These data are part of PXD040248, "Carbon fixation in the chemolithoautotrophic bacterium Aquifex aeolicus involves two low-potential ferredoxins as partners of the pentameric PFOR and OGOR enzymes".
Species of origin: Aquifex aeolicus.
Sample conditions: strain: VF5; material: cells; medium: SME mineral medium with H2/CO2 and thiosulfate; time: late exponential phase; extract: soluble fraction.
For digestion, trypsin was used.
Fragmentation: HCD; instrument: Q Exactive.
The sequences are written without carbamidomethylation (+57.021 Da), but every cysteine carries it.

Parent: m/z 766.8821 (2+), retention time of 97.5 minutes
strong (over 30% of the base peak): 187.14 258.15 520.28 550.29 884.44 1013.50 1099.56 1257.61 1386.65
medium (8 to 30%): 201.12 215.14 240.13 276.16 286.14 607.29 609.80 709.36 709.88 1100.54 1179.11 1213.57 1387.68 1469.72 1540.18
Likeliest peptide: DLGLVRDDEPFEK (0.99)
Molecular formula: C67H105N17O24
Precursor mass error: -1.4 ppm
Share of listed intensity explained: 50%
Cleavages seen: 6 of 12
Protein: Leucine--tRNA ligase subunit alpha (leuS, O66680)
Location: 578-590
Taxon: Aquifex aeolicus
Neutral mass: 1531.750 Da
Ions assigned:
b(9)	1013.50
b(11)	1257.61
y(4)	520.28
b(8)	884.44
b(12)	1386.65
a(3)	258.15
y(2)	276.16
a(2)	201.12
y(12)^2+	709.36
b(3)	286.14